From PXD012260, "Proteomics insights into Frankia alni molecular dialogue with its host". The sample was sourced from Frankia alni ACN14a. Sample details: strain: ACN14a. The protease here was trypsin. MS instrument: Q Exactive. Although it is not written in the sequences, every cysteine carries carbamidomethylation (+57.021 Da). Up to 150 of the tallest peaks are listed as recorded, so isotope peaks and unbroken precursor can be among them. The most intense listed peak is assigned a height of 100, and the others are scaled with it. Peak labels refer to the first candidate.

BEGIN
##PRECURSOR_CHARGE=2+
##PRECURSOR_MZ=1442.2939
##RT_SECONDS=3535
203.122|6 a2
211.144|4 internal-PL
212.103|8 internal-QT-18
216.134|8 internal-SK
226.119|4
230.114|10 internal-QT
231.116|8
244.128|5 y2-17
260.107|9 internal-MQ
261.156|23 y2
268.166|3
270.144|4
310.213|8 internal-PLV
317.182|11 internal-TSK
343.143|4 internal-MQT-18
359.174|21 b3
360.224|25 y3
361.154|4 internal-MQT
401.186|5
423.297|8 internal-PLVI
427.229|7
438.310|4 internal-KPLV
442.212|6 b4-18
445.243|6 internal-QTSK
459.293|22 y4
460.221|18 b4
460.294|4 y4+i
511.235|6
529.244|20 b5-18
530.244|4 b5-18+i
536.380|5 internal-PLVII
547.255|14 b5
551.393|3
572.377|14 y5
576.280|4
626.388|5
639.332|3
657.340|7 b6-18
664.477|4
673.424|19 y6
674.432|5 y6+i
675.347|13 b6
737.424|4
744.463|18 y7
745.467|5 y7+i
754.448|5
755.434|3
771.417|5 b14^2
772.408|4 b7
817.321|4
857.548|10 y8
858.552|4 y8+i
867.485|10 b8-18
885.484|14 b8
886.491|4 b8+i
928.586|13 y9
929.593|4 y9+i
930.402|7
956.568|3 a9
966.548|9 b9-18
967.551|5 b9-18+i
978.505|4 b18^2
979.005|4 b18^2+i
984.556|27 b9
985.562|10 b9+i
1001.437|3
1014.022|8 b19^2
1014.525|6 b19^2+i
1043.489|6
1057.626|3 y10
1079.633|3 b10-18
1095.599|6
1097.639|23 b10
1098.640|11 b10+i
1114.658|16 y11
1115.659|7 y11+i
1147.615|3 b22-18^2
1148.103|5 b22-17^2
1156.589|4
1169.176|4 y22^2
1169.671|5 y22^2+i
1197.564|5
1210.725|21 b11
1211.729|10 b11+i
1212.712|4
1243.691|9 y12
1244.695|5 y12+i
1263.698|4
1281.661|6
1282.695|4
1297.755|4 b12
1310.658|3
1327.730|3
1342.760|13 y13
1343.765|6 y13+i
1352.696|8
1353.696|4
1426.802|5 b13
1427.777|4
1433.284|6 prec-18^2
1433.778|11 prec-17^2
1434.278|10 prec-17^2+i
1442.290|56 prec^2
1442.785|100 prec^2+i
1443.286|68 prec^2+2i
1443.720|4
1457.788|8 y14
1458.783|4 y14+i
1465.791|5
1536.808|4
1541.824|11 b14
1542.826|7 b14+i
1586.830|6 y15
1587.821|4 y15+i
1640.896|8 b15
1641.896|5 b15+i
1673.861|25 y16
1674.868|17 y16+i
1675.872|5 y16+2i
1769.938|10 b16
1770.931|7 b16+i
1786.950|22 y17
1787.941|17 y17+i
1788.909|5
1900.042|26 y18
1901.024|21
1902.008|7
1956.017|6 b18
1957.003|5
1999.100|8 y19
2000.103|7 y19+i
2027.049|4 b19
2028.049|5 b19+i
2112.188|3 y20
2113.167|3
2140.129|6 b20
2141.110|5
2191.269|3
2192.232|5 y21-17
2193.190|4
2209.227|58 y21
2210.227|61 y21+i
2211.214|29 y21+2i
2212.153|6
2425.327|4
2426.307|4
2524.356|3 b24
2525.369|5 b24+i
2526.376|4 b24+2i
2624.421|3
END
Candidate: VMQTSKPLVIISEDVEGEALATLVVNK
ID confidence: 0.99
Formula: C127H219N31O42S
Calculated mass: 2882.5675 Da
Order not shown by the fragments: V1-Q3, N26-K27